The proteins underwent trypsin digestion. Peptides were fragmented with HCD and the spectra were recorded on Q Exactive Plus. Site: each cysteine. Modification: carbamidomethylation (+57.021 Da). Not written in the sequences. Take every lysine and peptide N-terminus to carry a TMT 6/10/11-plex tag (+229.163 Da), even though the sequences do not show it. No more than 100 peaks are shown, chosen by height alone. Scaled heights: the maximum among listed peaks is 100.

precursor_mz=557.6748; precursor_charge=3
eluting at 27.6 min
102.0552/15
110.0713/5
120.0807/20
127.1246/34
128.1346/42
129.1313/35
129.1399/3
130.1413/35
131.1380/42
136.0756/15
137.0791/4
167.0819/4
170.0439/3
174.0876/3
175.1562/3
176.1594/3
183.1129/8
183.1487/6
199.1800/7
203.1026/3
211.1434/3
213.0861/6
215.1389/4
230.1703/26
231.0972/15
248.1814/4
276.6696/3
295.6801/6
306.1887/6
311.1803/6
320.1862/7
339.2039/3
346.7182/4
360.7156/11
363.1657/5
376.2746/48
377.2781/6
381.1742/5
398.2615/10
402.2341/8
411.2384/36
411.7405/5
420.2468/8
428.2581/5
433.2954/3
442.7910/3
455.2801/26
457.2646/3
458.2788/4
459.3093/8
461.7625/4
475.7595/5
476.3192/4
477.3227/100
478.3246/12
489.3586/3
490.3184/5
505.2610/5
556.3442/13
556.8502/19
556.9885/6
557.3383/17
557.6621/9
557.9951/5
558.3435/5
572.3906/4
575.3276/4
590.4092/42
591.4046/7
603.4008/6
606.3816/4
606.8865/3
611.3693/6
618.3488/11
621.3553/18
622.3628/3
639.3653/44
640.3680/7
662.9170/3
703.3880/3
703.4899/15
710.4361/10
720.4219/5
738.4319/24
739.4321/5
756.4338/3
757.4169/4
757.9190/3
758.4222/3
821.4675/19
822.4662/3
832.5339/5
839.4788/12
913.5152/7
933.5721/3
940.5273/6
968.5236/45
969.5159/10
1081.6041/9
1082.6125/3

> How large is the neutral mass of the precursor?
1670.003 Da, calculated as (m/z − 1.00728) × 3.

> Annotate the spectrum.
376.2746 [y1 +K] | 477.3227 [y2 +T] | 590.4092 [y3 +I] | 703.4899 [y4 +L] | 832.5339 [y5 +E] | 933.5721 [y6 +T] | 398.2615 [b2 +PA] | 455.2801 [b3 +G] | 639.3653 [b5 +PS] | 738.4319 [b6 +V] | 839.4788 [b7 +T] | 968.5236 [b8 +E] | 1081.6041 [b9 +L] | 459.3093 [y2-H2O] | 572.3906 [y3-H2O] | 621.3553 [b5-H2O] | 720.4219 [b6-H2O] | 821.4675 [b7-H2O] | 611.3693 [a5] | 710.4361 [a6] | 940.5273 [a8] | 203.1026 [TE-CO internal] | 213.0861 [TE-H2O internal] | 215.1389 [IT internal] | 231.0972 [TE internal] | 457.2646 [TELI internal] | 102.0552 [E immonium] | 230.1703 [intact tag] | 127.1246 [reporter] | 128.1346 [reporter] | 129.1313 [reporter] | 129.1399 [reporter] | 130.1413 [reporter] | 131.1380 [reporter] | 377.2781 [y1 iso1] | 478.3246 [y2 iso1] | 622.3628 [b5-H2O iso1] | 640.3680 [b5 iso1] | 739.4321 [b6 iso1] | 822.4662 [b7-H2O iso1] | 1082.6125 [b9 iso1]

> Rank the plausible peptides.
PAGPSVTELITK
Confidence: 0.99

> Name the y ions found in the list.
y1, y2, y3, y4, y5 and y6.

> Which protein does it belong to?
Histone H1.01 (P08284), residues 36 to 47; number of other genes with the same peptide: 9.

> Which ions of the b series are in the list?
b2, b3, b5, b6, b7, b8 and b9.

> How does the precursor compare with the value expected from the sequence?
Theoretical m/z 557.6746; mass error +0.3 ppm.